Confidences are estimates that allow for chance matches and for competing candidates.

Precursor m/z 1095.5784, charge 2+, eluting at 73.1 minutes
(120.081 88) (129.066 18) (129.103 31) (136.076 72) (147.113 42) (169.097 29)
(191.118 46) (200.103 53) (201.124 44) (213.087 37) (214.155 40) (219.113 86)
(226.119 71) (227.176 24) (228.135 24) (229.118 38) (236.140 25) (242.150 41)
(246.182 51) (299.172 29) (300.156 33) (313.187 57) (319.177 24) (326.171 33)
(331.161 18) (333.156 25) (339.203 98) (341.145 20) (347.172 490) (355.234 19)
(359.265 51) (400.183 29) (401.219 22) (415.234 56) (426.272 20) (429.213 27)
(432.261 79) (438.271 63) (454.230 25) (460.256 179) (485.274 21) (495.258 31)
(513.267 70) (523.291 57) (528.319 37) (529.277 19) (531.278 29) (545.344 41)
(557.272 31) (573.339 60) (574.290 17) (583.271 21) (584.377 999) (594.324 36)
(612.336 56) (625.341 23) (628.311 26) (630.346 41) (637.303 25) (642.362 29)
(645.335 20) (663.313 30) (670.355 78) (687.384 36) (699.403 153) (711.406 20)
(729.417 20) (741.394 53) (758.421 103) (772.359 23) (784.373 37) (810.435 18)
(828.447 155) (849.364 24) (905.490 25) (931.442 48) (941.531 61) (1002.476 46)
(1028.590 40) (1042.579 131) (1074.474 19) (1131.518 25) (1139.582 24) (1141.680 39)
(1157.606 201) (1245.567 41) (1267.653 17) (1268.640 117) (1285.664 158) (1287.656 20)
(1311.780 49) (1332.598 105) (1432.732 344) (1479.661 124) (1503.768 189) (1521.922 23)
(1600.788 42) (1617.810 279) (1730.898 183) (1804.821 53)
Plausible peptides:
- FAQILNAFQDTIEDPQIVK - near certain, 99%
Mods: none
Chemical formula: C100H156N24O31
Calculated mass: 2189.1368 Da
Precursor mass error: +2.5 ppm
Intensity explained: 74%
Backbone bonds with an ion: 16 of 18
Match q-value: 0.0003
Observed mass: 2189.142 Da
Stretches of unproven order: F1-A2, P15-Q16
Peak annotations: 584.377 -> y5 | 347.172 -> b3 | 1432.732 -> y12 | 1617.810 -> y14 | 1157.606 -> y10 | 1503.768 -> y13 | 1730.898 -> y15 | 460.256 -> b4 | 1285.664 -> y11 | 828.447 -> y7 | 699.403 -> y6 | 1042.579 -> y9 | 1268.640 -> y11-NH3 | 758.421 -> b7 | 339.203 -> internal-PQI | 120.081 -> imm F | 219.113 -> b2 | 432.261 -> a4 | 670.355 -> b6-NH3 | 226.119 -> internal-PQ | 438.271 -> internal-PQIV | 941.531 -> y8 | 573.339 -> b5 | 313.187 -> internal-AQI | 741.394 -> b7-NH3 | 200.103 -> internal-AQ | 246.182 -> y2 | 359.265 -> y3 | 191.118 -> a2 | 147.113 -> y1 | 1600.788 -> y14-NH3 | 242.150 -> internal-QI | 545.344 -> a5 | 214.155 -> internal-QI-CO | 213.087 -> internal-DP | 687.384 -> b6 | 129.103 -> y1-H2O | 299.172 -> internal-LNA | 454.230 -> internal-DPQI | 905.490 -> b8 | 333.156 -> internal-NAF | 227.176 -> internal-IL | 319.177 -> a3 | 228.135 -> internal-LN | 426.272 -> internal-AQIL | 341.145 -> internal-DPQ | 355.234 -> internal-QIL | 810.435 -> y7-H2O | 1267.653 -> y11-H2O

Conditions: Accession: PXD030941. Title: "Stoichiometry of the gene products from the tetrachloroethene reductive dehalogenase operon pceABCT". The peptides result from digestion with trypsin. Which instrument? Orbitrap Exploris 480.